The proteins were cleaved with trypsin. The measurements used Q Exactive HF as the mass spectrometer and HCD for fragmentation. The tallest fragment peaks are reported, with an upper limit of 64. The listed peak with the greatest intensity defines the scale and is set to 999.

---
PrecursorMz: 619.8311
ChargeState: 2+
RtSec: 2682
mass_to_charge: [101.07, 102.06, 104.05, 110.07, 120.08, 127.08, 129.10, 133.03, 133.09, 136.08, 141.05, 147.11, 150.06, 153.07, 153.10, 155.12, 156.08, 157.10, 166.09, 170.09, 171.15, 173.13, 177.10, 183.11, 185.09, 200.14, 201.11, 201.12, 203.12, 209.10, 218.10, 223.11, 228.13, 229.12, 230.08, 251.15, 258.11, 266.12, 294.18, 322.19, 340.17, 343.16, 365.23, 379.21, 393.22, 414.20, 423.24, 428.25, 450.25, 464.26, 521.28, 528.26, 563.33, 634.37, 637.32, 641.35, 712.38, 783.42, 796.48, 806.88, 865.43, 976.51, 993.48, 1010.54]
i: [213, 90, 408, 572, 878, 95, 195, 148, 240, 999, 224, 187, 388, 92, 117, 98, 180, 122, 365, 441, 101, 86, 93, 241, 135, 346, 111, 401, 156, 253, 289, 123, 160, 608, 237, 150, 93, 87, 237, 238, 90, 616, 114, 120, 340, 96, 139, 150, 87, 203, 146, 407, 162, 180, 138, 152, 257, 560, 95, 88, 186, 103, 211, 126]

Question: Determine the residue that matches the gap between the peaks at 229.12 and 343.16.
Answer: Spacing 114.04 -> asparagine (N), residue mass 114.04.

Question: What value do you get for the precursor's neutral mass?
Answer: The m/z less the proton mass (1.00728), all multiplied by 2, is 1237.648 Da.

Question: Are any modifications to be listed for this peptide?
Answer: No modification to report.

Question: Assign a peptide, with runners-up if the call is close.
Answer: LDNLAALHAGLM
Confidence in the match: 99%
Other contenders: none found

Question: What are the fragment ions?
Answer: 104.05 immonium M | 110.07 immonium H | 150.06 y(1) | 201.12 a(2) | 229.12 b(2) | 322.19 int(ALH) | 343.16 b(3) | 379.21 int(LHAG) | 393.22 int(AALH) | 414.20 int(DNLA) | 528.26 y(5) | 641.35 y(6) | 712.38 y(7) | 783.42 y(8) | 976.51 b(10) | 1010.54 y(10)

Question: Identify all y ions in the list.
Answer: y1, y5, y6, y7, y8 and y10.

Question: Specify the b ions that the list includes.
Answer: b2, b3 and b10.